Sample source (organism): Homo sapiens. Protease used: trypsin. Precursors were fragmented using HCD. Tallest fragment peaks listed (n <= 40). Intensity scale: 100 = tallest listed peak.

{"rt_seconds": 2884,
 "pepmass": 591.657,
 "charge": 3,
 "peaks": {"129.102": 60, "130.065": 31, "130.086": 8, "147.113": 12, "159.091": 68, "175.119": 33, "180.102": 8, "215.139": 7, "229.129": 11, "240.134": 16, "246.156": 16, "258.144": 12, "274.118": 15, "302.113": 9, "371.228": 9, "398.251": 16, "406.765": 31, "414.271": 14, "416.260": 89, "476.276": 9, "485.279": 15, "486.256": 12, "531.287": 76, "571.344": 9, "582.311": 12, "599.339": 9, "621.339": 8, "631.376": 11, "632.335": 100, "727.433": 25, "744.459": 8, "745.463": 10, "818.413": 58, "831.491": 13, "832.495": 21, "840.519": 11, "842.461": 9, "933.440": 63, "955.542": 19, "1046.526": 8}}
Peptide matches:
  KLEKDLIDWTDGIAR 0.98
Modified residues: none | Formula: C79H129N21O25 | Monoisotopic mass: 1771.9468 Da | Share of listed intensity explained: 68% | Observed mass: 1771.949 Da | Order not shown by the fragments: K1-E3, K4-L6, G12-I13
Peaks accounted for: y1 = 175.119, y2 = 246.156, y4 = 416.260, y5 = 531.287, y6 = 632.335, y7 = 818.413, y8 = 933.440, y9 = 1046.526, b3 = 371.228, b6 = 727.433, b7 = 840.519, b8 = 955.542, y2-NH3 = 229.129, y4-H2O = 398.251, int EK-H2O = 240.134, int EK = 258.144, int DW-CO = 274.118, int DW = 302.113, int LEKD = 486.256, immonium W = 159.091